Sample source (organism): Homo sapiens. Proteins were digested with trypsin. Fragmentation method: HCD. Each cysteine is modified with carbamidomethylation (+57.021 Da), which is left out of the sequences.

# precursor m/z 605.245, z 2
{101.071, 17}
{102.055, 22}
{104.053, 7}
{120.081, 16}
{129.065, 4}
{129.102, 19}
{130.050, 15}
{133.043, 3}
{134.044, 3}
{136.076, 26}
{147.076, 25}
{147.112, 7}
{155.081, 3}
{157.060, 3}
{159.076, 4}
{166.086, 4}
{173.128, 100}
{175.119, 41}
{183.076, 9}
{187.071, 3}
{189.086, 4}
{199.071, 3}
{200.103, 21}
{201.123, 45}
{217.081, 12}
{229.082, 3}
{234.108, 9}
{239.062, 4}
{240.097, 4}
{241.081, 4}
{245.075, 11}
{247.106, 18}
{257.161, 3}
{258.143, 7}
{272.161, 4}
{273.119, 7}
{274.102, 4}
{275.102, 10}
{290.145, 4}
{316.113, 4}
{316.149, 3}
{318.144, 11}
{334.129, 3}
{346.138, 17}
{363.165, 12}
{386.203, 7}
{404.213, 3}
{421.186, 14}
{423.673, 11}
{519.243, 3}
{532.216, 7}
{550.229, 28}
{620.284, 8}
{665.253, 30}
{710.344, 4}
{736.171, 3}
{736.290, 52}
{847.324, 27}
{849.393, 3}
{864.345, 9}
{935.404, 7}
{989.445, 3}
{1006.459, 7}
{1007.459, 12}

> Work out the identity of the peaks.
m/z 175.119: y1+
m/z 290.145: y2+
m/z 421.186: y3+
m/z 550.229: y4+
m/z 665.253: y5+
m/z 736.290: y6+
m/z 864.345: y7+
m/z 275.102: b2+
m/z 346.138: b3+
m/z 273.119: y2-NH3+
m/z 532.216: y4-H2O+
m/z 847.324: y7-NH3+
m/z 423.673: y7-H2O++
m/z 247.106: a2+
m/z 318.144: a3+
m/z 159.076: internal-AD-CO
m/z 187.071: internal-AD
m/z 200.103: internal-AQ
m/z 217.081: internal-DE-CO
m/z 245.075: internal-DE
m/z 316.113: internal-ADE
m/z 363.165: internal-YAQ
m/z 101.071: imm(Q)
m/z 102.055: imm(E)
m/z 104.053: imm(M)
m/z 136.076: imm(Y)

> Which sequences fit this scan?
(-17.03)-QYAQADEMDR
Match confidence: 99%